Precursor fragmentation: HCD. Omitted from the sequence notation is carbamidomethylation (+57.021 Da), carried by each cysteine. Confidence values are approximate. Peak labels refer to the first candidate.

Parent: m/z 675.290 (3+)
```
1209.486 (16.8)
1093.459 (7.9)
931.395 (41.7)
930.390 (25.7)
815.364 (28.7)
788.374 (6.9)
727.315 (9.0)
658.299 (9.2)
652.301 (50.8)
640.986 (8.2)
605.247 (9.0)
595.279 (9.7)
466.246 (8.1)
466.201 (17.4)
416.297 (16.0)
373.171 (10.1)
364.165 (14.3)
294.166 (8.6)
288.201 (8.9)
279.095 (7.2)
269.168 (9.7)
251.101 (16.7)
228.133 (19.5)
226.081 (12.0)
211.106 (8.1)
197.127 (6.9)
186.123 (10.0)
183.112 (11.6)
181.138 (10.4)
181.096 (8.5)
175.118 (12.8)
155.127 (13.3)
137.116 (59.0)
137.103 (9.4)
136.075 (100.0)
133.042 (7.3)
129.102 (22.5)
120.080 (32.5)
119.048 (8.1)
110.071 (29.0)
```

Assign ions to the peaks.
{"Imm-H": 110.071, "Imm-F": 120.080, "Imm-Y": 136.075, "y1": 175.118, "internal-SY": 251.101, "internal-DY": 279.095, "b2": 294.166, "b7-H2O 2+": 364.165, "b7 2+": 373.171, "b9 2+": 466.201, "y5": 595.279, "b11 2+": 605.247, "y6": 652.301, "b6": 658.299, "y7": 815.364, "y8": 930.390, "b9": 931.395, "y9": 1093.459, "b11": 1209.486}

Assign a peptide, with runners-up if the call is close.
#1 RHGSYGSADYDYGESGFR (confidence 99%)

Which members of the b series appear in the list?
b2, b6, b7, b9 and b11.